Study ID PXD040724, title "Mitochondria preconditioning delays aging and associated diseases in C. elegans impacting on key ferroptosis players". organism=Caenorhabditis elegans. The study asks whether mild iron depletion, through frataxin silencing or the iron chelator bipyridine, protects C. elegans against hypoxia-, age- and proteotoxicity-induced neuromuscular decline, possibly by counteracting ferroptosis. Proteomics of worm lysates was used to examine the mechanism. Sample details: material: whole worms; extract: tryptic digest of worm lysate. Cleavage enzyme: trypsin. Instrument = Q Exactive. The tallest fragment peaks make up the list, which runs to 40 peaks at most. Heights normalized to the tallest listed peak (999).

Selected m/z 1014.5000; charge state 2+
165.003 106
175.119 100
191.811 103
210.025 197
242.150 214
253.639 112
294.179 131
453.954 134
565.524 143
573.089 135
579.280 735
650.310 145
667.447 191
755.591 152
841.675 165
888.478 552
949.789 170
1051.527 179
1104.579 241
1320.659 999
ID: AAVFSMTPDGYPLVGPYDK
Posterior probability: 0.90
Runners-up: none
PTMs: none
Matched intensity: 55%
Backbone bonds with an ion: 5 of 18
Taxon: Caenorhabditis elegans
Order not fixed by the main ion series: A1-V3, F4-T7, P8-G10, P12-V14, G15-K19
Peak assignments:
- 242.150: b(3)
- 579.280: y(5)
- 888.478: y(8)
- 1051.527: y(9)
- 1320.659: y(12)